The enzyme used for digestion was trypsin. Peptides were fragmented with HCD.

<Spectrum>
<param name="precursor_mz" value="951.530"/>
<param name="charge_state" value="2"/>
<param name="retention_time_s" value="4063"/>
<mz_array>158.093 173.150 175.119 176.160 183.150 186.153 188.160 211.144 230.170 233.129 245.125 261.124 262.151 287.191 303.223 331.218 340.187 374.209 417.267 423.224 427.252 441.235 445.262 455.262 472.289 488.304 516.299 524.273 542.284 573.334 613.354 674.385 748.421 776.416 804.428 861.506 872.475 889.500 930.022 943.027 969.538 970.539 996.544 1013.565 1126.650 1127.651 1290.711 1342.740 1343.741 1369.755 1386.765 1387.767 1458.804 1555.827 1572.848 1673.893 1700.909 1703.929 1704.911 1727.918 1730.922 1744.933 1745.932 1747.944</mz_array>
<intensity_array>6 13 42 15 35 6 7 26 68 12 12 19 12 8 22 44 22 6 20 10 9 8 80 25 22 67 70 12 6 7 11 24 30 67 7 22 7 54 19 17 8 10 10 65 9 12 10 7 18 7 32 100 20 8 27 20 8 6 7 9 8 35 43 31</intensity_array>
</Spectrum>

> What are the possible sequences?
[TMT6plex]-TNAPYIPIETTPISR
Conf.: very strong, 99%

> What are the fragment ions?
y1 at 175.12; y2 at 262.15; y4 at 472.29; y5 at 573.33; y6 at 674.39; y9 at 1013.57; y10 at 1126.65; y12 at 1386.77; b1 at 331.22; b2 at 445.26; b3 at 516.30; b4 at 613.35; b5 at 776.42; b6 at 889.50; y1-NH3 at 158.09; y2-NH3 at 245.13; y4-NH3 at 455.26; y9-NH3 at 996.54; b2-H2O at 427.25; b6-NH3 at 872.48; a1 at 303.22; a2 at 417.27; a3 at 488.30; a5 at 748.42; a6 at 861.51; precursor-NH3++ at 943.03; internal IP-CO at 183.15; internal IP at 211.14; internal PY-CO at 233.13; internal PY at 261.12; internal PIE at 340.19; internal PYI at 374.21; internal PIET at 441.24; internal PIETT at 542.28; tag ion at 230.17; y10 isotope at 1127.65

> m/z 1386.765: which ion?
For m/z 1386.765, the assignment is y12: the last 12 residues (PYIPIETTPISR), charge 1+.

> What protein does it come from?
Eukaryotic translation initiation factor 4G1, isoform B (eIF4G1, A8DZ29), residues 549 to 563.